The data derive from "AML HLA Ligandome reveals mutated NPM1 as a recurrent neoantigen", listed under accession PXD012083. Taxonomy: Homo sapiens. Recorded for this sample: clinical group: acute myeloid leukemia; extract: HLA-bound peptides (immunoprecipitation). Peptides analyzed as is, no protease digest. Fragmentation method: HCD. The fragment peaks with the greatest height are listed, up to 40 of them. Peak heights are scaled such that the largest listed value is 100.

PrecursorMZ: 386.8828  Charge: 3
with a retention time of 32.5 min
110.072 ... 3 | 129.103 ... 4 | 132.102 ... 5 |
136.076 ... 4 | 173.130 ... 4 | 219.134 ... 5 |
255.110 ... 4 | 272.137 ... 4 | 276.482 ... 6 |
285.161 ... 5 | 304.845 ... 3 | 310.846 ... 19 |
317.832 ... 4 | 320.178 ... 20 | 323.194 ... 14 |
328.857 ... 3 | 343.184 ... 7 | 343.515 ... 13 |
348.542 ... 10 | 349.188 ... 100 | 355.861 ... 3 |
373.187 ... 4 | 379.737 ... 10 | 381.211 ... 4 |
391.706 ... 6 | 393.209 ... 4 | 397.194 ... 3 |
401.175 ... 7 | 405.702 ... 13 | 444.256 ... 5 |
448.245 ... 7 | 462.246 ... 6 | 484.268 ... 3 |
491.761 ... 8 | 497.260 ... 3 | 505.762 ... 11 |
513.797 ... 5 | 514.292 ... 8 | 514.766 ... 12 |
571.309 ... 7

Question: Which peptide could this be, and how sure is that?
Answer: DRENRRISI
Confidence: very high, 99%

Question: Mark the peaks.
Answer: b6-NH3++ (405.70); b8-NH3++ (505.76); y6++ (379.74); y8+++ (348.54); b3 (401.18); b7-NH3++ (462.25); y2 (219.13); y1 (132.10); y7++ (444.26); y8-NH3++ (513.80); b2-NH3 (255.11); b2 (272.14); a3 (373.19); p-NH3+++ (381.21)